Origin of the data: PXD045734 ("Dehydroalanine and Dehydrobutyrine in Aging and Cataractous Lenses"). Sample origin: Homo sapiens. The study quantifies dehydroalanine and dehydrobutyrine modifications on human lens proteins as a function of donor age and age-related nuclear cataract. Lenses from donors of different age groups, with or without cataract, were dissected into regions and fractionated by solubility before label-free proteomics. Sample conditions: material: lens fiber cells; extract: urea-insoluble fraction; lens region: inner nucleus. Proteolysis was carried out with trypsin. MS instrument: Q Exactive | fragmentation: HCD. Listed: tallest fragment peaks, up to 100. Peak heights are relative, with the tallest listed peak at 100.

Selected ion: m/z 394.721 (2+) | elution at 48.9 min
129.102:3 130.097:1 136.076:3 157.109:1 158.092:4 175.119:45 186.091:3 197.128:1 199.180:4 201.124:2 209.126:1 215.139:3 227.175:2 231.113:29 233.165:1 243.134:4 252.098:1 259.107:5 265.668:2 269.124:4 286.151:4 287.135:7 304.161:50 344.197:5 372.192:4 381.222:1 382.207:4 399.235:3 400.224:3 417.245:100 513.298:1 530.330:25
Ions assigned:
y1	175.12
y2	304.16
y3	417.25
y4	530.33
y4^2	265.67
b4	372.19
y1-18	157.11
y1-17	158.09
y2-18	286.15
y2-17	287.14
y3-18	399.24
y4-17	513.30
LI-28 internal	199.18
SL internal	201.12
IE-28 internal	215.14
LI internal	227.18
IE internal	243.13
Candidate sequences:
#1 GNSLIER	very likely
Elemental formula: C32H57N11O12
Calculated mass: 787.4188 Da
Intensity explained: 80%
Backbone bonds with an ion: 4 of 6
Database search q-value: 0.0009
Source protein: Spectrin alpha chain, non-erythrocytic 1 (SPTAN1, Q13813)
Location: 1613-1619
Observed mass: 787.427 Da
Residues the ladder does not order: G1-S3